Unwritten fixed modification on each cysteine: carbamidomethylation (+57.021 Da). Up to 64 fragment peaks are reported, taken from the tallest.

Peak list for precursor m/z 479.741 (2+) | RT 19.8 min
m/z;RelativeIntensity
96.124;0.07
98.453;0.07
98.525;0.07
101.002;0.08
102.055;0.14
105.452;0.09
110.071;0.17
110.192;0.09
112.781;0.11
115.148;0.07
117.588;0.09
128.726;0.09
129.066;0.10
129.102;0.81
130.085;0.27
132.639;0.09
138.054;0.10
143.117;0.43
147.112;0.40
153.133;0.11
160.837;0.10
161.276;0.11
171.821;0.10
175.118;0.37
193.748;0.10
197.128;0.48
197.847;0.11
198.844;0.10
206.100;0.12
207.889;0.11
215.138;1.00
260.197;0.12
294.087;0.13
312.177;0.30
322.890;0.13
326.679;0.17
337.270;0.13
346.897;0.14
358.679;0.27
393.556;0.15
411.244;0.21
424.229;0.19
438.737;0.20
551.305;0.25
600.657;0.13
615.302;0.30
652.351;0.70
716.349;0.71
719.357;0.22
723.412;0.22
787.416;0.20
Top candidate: EITGM[Oxidation]VHR
Confidence in the match: 98%
PTMs: oxidation on M5; Calculated monoisotopic mass: 957.4702 Da; Matched intensity: 42%; Backbone bonds with an ion: 5 of 7; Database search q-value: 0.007; From protein: Cof-like hydrolase (Fjoh_5042, A5F9S5); Position in protein: 129-136; Residues whose order the peaks leave open: E1-I2, G4-M5
Assigned peaks:
- 175.118: y1
- 312.177: y2
- 411.244: y3
- 615.302: y5
- 716.349: y6
- 358.679: y6++
- 551.305: y5-CH4SO
- 652.351: y6-CH4SO
- 326.679: y6-CH4SO++
- 102.055: a1
- 215.138: a2
- 110.071: immonium H

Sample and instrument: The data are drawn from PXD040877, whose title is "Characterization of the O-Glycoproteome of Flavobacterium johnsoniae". organism=Flavobacterium johnsoniae UW101. Experimental condition: strain: UW101; extract: SDS-PAGE gel bands, trypsin digest. Peptides were generated by digestion with trypsin. MS used: Orbitrap Fusion Lumos.